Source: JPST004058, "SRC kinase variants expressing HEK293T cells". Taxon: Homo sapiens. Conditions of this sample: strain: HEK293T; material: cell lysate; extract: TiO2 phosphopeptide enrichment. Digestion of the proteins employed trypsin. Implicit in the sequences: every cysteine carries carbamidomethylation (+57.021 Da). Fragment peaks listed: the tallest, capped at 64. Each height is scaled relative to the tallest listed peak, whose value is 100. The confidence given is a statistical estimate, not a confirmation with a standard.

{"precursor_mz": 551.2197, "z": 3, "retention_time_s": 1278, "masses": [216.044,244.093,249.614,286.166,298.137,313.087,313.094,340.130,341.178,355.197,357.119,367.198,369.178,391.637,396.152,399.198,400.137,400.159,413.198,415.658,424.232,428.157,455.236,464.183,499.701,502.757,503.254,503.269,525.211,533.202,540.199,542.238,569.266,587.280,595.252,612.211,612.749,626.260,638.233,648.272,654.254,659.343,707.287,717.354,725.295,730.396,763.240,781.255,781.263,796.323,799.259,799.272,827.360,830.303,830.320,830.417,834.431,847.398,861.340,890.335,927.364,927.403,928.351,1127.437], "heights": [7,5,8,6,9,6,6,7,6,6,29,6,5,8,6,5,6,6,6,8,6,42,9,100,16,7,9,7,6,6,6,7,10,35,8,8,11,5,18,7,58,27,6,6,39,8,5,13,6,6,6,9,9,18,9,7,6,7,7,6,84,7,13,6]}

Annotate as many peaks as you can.
| m/z | ion |
|---|---|
| 399.198 | y3 +HDK |
| 587.280 | y5 +TS |
| 830.303 | y6 +Y[Phospho] |
| 415.658 | y6++ |
| 927.364 | y7 +P |
| 464.183 | y7++ |
| 499.701 | y8++ +A |
| 1127.437 | y9 +E |
| 612.749 | y10++ +P |
| 648.272 | y11++ +A |
| 357.119 | b2 +IY[Phospho] |
| 428.157 | b3 +A |
| 525.211 | b4 +P |
| 654.254 | b5 +E |
| 725.295 | b6 +A |
| 569.266 | y5-H2O |
| 707.287 | b6-H2O |
| 400.159 | a3 |
| 626.260 | a5 |
| 298.137 | int. APE |
| 369.178 | int. APEA |
| 781.255 | int. PY[Phospho]TSHD |
| 216.044 | Imm-Y(ph) |

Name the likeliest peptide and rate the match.
- IY[Phospho]APEAPY[Phospho]TSHDK - 0.99

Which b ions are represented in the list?
b2, b3, b4, b5 and b6.